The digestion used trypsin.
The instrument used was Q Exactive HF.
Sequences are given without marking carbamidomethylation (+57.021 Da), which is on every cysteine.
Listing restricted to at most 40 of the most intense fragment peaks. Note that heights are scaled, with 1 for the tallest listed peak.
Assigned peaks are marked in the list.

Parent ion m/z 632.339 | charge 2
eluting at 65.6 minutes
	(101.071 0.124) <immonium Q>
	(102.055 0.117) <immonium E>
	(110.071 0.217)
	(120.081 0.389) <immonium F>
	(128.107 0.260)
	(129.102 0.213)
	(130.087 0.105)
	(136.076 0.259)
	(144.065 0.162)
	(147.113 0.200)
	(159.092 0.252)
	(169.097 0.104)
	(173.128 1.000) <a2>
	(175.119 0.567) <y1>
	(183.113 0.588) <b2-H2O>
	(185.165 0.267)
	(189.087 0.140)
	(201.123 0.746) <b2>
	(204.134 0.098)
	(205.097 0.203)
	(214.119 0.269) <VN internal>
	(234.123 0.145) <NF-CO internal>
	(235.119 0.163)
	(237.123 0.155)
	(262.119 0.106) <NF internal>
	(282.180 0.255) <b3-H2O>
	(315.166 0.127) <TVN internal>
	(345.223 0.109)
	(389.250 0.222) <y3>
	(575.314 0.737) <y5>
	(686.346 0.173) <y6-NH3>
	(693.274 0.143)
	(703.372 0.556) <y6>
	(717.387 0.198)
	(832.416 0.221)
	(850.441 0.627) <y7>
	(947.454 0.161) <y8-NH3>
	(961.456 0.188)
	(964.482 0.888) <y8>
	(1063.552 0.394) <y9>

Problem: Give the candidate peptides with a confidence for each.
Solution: VTVNFQGETLR (99%)
Another precursor seems to contribute: FGVEDGSVEGLR/2 at m/z 632.81, with b2 205.097, y3 345.223, y7 717.387, y8 832.416, y9 961.456